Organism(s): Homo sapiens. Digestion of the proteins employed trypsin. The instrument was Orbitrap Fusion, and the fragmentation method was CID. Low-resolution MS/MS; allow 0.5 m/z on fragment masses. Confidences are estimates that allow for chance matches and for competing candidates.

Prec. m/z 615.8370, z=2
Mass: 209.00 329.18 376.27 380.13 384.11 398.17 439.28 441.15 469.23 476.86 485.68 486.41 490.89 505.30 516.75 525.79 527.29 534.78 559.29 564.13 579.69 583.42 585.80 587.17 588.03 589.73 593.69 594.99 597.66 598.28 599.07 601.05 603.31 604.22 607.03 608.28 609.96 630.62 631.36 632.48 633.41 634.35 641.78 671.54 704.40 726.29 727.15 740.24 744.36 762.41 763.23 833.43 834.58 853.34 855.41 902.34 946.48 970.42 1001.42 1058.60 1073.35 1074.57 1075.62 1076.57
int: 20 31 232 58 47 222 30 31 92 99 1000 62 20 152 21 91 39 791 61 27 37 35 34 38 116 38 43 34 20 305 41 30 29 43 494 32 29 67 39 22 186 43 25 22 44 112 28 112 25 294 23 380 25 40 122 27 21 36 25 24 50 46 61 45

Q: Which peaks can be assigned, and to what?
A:
376.27	y1 +K(tmt)
505.30	y2 +E
633.41	y3 +Q
762.41	y4 +E
833.43	y5 +A
970.42	y6 +H
485.68	y6++
559.29	y7++ +F
398.17	b3 +LFH
469.23	b4 +A
598.28	b5 +E
726.29	b6 +Q
855.41	b7 +E
744.36	y4-H2O
476.86	y6-H2O++
380.13	b3-H2O
607.03	prec-H2O++
634.35	y3 13C
727.15	b6 13C
763.23	y4 13C
834.58	y5 13C

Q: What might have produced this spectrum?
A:
  LFHAEQEK(tmt): firm

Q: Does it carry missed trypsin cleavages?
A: None.

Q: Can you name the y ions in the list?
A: y1, y2, y3, y4, y5, y6 and y7.

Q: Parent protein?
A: Inositol 1,4,5-trisphosphate-gated calcium channel ITPR1 (ITPR1, Q14643), residues 242 to 249 (other genes whose proteins hold it: 2).